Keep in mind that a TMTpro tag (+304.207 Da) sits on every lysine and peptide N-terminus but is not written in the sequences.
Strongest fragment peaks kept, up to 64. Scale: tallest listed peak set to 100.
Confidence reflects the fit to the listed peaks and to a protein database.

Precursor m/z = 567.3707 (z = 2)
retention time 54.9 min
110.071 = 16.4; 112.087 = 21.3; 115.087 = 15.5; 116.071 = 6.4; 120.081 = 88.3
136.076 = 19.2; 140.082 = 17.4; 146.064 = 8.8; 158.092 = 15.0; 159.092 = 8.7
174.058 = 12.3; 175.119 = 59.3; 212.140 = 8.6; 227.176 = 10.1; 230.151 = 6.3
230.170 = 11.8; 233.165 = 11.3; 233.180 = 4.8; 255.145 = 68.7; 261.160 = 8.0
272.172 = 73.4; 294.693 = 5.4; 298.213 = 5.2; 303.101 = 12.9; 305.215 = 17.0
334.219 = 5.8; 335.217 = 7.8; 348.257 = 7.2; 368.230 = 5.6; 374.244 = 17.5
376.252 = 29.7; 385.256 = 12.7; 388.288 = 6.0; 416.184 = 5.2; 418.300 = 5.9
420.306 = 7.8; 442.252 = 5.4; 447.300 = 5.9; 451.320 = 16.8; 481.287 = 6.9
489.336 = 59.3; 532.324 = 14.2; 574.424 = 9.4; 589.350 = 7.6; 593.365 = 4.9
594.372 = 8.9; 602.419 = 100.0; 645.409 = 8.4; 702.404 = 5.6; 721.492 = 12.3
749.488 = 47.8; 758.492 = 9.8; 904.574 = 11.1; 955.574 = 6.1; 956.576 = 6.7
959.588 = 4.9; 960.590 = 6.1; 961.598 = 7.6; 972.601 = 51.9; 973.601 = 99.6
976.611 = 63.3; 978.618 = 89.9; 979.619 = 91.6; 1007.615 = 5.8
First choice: ALLFIPR 98%
Calculated mass: 1132.7293 Da
Backbone bonds with an ion: 6 of 6
Stretches of unproven order: none
Interpreted peaks:
110.071 = 16.4 "none"; 112.087 = 21.3 "imm R-NH3"; 115.087 = 15.5 "none"; 116.071 = 6.4 "none"; 120.081 = 88.3 "imm F"
136.076 = 19.2 "none"; 140.082 = 17.4 "none"; 146.064 = 8.8 "none"; 158.092 = 15.0 "y1-NH3"; 159.092 = 8.7 "none"
174.058 = 12.3 "none"; 175.119 = 59.3 "y1"; 212.140 = 8.6 "none"; 227.176 = 10.1 "int LL"; 230.151 = 6.3 "none"
230.170 = 11.8 "none"; 233.165 = 11.3 "int LF-CO"; 233.180 = 4.8 "none"; 255.145 = 68.7 "y2-NH3"; 261.160 = 8.0 "int LF"
272.172 = 73.4 "y2"; 294.693 = 5.4 "none"; 298.213 = 5.2 "none"; 303.101 = 12.9 "none"; 305.215 = 17.0 "tag ion"
334.219 = 5.8 "none"; 335.217 = 7.8 "none"; 348.257 = 7.2 "a1"; 368.230 = 5.6 "y3-NH3"; 374.244 = 17.5 "int LLF"
376.252 = 29.7 "b1"; 385.256 = 12.7 "y3"; 388.288 = 6.0 "none"; 416.184 = 5.2 "none"; 418.300 = 5.9 "none"
420.306 = 7.8 "none"; 442.252 = 5.4 "none"; 447.300 = 5.9 "none"; 451.320 = 16.8 "none"; 481.287 = 6.9 "none"
489.336 = 59.3 "b2"; 532.324 = 14.2 "y4"; 574.424 = 9.4 "a3"; 589.350 = 7.6 "none"; 593.365 = 4.9 "none"
594.372 = 8.9 "none"; 602.419 = 100.0 "b3"; 645.409 = 8.4 "y5"; 702.404 = 5.6 "none"; 721.492 = 12.3 "a4"
749.488 = 47.8 "b4"; 758.492 = 9.8 "y6"; 904.574 = 11.1 "none"; 955.574 = 6.1 "none"; 956.576 = 6.7 "none"
959.588 = 4.9 "none"; 960.590 = 6.1 "none"; 961.598 = 7.6 "none"; 972.601 = 51.9 "none"; 973.601 = 99.6 "none"
976.611 = 63.3 "none"; 978.618 = 89.9 "none"; 979.619 = 91.6 "none"; 1007.615 = 5.8 "none"

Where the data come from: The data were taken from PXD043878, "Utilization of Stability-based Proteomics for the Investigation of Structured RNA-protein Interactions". Species sampled: Homo sapiens. Recorded for this sample: strain: LNCaP; material: nuclear lysate. The peptides come from proteins digested with trypsin. Data were collected with HCD fragmentation on Orbitrap Exploris 480.